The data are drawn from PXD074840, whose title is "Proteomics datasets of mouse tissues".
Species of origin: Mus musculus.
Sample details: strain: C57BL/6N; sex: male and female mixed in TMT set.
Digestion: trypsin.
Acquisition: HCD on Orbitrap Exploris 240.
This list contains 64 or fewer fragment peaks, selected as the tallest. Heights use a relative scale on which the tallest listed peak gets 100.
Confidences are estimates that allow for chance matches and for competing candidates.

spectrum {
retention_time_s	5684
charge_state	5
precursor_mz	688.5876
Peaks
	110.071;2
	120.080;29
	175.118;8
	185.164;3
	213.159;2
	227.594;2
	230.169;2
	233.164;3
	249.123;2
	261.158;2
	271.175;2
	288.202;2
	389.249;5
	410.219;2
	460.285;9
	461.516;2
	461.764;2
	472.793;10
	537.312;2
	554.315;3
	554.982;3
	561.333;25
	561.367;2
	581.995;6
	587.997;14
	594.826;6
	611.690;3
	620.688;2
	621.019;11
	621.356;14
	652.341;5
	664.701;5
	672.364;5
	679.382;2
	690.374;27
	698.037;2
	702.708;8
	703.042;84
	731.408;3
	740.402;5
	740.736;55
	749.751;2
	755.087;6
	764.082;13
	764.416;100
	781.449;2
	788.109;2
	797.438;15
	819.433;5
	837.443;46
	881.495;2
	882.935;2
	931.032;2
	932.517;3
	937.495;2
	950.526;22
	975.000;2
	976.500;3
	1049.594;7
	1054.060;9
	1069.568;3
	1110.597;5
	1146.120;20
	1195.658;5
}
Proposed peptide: [TMT6plex]-IK[TMT6plex]EDEDDK[TMT6plex]TVMDLAVVLFETATLR
Confidence in the match: high, 99%
Molecular formula: C144[13C]12H259N32[15N]3O48S
Backbone bonds with an ion: 20 of 23
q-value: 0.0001
Organism: Mus musculus
Residues the ladder does not order: I1-D4
Annotation: y1+ (175.118), y2+ (288.202), y3+ (389.249), y4+ (460.285), y5+ (561.333), y6+ (690.374), y7+ (837.443), y8+ (950.526), y9+ (1049.594), b4++ (472.793), b5++ (537.312), b6++ (594.826), b7++ (652.341), b8+++ (554.315), b9++ (881.495), b9+++ (587.997), b10++ (931.032), b10+++ (621.019), b11+++ (664.701), b12++ (1054.060), b12+++ (703.042), b13++ (1110.597), b13+++ (740.736), b14++ (1146.120), b14+++ (764.416), b15++ (1195.658), b15+++ (797.438), y2-NH3+ (271.175), y6-H2O+ (672.364), y7-H2O+ (819.433), y7-H2O++ (410.219), y8-H2O+ (932.517), internal-VL-CO (185.164), internal-VL (213.159), internal-LF-CO (233.164), internal-LF (261.158), imm. F (120.080), cleaved tag (230.169), b10+++ 13C (621.356)